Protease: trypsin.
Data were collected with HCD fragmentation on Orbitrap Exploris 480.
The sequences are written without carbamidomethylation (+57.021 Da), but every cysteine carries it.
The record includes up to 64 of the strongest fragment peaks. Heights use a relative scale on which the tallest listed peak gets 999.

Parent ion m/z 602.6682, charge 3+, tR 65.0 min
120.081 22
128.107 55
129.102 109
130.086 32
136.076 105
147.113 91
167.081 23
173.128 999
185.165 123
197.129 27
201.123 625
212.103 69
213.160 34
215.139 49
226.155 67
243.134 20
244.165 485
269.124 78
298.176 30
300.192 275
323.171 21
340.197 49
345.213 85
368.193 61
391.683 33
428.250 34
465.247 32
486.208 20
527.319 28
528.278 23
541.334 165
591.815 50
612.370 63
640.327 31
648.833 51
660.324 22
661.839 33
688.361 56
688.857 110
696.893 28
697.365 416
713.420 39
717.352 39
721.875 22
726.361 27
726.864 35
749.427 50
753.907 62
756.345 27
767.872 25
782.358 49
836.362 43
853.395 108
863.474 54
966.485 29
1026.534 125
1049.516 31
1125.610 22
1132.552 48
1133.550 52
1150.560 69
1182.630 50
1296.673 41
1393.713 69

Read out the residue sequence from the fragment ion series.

The precursor at m/z 602.6682 with charge 3+ has a neutral mass of 1804.983 Da.

For the y series, read from the C-terminus and start from water plus a proton (19.018):
y1 147.113: +128.095 = K
y2 244.165: +97.052 = P
y3 345.213: +101.048 = T
y5 541.334: +196.121 = possibly P + V (order not shown)
y6 612.370: +71.036 = A
y7 749.427: +137.057 = H
y8 863.474: +114.047 = N
y9 1026.534: +163.060 = Y
y10 1125.610: +99.076 = V
y11 1182.630: +57.020 = G
y12 1296.673: +114.043 = N
y13 1393.713: +97.040 = P
Step from the last y ion to MH+: 412.28 = a gap, not read here

Start at 1.007 (a proton) and follow the b series from the N-terminus:
b2 201.123: +200.116 = possibly L/I + S, or T + V (order not shown)
b3 300.192: +99.069 = V

Given the precursor mass, the b ion at 300.192 and the y ion at 1393.713 break bonds that are 113.09 apart: L/I

From these steps alone: <gap 200.116>VLPNGVYNHA<gap 196.121>TPK. L is written for L/I.

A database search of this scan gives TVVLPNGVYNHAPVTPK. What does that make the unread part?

200.116 = TV (calculated 200.116)
196.121 = PV (calculated 196.121)
Calculated mass 1804.984 Da; observed 1804.983 Da.

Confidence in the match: firm
Assignments: y1-H2O = 129.102; y1-NH3 = 130.086; immonium Y = 136.076; y1 = 147.113; a2 = 173.128; int. VL-CO = 185.165; int. PV = 197.129; b2 = 201.123; int. PN = 212.103; int. VL = 213.160; y2-H2O = 226.155; y2 = 244.165; int. PNG = 269.124; y6-NH3^2+ = 298.176; b3 = 300.192; y3 = 345.213; int. PNGV = 368.193; int. YNHA = 486.208; y5 = 541.334; y11^2+ = 591.815; y6 = 612.370; y12-NH3^2+ = 640.327; y12^2+ = 648.833; y13-H2O^2+ = 688.361; y13-NH3^2+ = 688.857; y13^2+ = 697.365; y7 = 749.427; y14^2+ = 753.907; y8 = 863.474; y9 = 1026.534; y10 = 1125.610; y11 = 1182.630; y12 = 1296.673; y13 = 1393.713